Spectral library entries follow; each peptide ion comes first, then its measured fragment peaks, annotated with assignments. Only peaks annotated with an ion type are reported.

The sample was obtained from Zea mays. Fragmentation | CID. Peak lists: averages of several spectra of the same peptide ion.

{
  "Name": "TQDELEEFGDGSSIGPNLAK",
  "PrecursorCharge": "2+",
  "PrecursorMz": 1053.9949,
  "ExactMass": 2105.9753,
  "mz_array": [474.1744,542.3229,587.2629,599.3447,712.4191,716.2992,799.4568,827.3256,845.3383,846.3524,943.5068,974.4000,975.4016,992.4087,1044.9734,1045.4712,1058.5366,1115.5596,1262.6162,1391.6627],
  "intensity_array": [330,181,183,999,222,393,273,142,390,239,278,117,134,320,311,557,161,393,180,142],
  "annotation": ["b4","y5","b5","y6","y7","b6","y8","b7-H2O","b7","b7 M+1","y10","b8-H2O","b8-H2O M+1","b8","p-H2O++","p-NH3++","y11","y12","y13","y14"]
}
Estimated probability: 0.99